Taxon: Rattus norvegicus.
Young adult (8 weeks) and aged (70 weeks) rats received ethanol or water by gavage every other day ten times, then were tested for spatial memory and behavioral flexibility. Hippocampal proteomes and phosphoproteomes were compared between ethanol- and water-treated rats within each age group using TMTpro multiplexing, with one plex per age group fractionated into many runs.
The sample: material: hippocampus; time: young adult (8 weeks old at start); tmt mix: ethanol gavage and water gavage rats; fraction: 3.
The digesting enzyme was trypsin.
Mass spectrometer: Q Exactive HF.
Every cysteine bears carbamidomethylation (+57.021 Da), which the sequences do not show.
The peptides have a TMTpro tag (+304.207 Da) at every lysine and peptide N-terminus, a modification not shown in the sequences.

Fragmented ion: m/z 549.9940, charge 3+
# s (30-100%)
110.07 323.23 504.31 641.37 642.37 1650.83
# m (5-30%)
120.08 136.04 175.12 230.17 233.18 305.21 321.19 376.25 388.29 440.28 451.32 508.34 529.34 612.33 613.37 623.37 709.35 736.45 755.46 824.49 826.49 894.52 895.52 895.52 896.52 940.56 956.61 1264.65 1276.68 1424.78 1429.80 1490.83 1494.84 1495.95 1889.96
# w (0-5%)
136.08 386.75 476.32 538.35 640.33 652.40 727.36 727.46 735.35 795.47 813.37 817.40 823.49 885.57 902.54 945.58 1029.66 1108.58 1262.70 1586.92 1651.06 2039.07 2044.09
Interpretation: AQHIASIDGK
Assignment confidence: 99%
Alternative assignments: none in contention
Modified residues: only the fixed ones
Molecular formula: C60[13C]14H124N16[15N]4O21
Calculated mass: 1646.9601 Da
Mass error: +0.0 ppm
Share of listed intensity explained: 49%
Bond coverage: 9 of 9
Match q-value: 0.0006
Residues the ladder does not order: none
Assigned peaks:
H immonium 110.07
intact tag 305.21
b3²⁺ 321.19
b1 376.25
y1 451.32
a2 476.32
b2 504.31
y2 508.34
a3 613.37
y3 623.37
b3 641.37
y4 736.45
y5 823.49
p²⁺ 824.49
y6 894.52